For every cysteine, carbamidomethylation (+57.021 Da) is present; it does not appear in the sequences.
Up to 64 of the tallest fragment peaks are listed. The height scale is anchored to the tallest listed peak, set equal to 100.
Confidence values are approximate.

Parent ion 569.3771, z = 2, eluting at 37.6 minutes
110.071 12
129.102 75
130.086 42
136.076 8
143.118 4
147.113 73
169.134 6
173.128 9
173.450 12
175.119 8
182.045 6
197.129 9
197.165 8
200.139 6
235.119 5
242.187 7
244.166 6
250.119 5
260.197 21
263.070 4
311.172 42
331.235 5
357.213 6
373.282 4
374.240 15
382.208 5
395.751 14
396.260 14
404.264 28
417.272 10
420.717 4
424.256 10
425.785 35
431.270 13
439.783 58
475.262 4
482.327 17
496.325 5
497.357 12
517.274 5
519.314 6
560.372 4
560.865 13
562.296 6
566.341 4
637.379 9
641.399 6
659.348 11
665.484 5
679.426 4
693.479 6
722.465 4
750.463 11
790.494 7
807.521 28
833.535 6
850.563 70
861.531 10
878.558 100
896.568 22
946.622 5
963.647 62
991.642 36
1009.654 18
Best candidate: KIVRPVNAIK (prob. 0.99)
Calculated mass: 1136.7394 Da
Precursor error: +0.2 ppm
Cleavages seen: 7 of 9
Protein's organism: Fusobacterium nucleatum
Order taken from the database: V3-R4, P5-V6
Annotated peaks:
m/z 147.113: y1
m/z 260.197: y2
m/z 331.235: y3
m/z 641.399: y6
m/z 896.568: y8
m/z 1009.654: y9
m/z 242.187: b2
m/z 497.357: b4
m/z 693.479: b6
m/z 807.521: b7
m/z 404.264: b7^2
m/z 878.558: b8
m/z 439.783: b8^2
m/z 991.642: b9
m/z 496.325: b9^2
m/z 129.102: y1-H2O
m/z 130.086: y1-NH3
m/z 790.494: b7-NH3
m/z 395.751: b7-NH3^2
m/z 861.531: b8-NH3
m/z 431.270: b8-NH3^2
m/z 665.484: a6
m/z 850.563: a8
m/z 963.647: a9
m/z 560.372: prec-H2O^2
m/z 560.865: prec-NH3^2
m/z 169.134: PV-CO internal
m/z 197.129: PV internal
m/z 311.172: PVN internal
m/z 382.208: PVNA internal

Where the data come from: Species: Fusobacterium nucleatum subsp. nucleatum ATCC 23726. Recorded for this sample: strain: ATCC 23726; material: cells; genome: NZ_CP028109.1. The proteins had been digested by trypsin. Fragmentation: HCD; instrument: Orbitrap Fusion.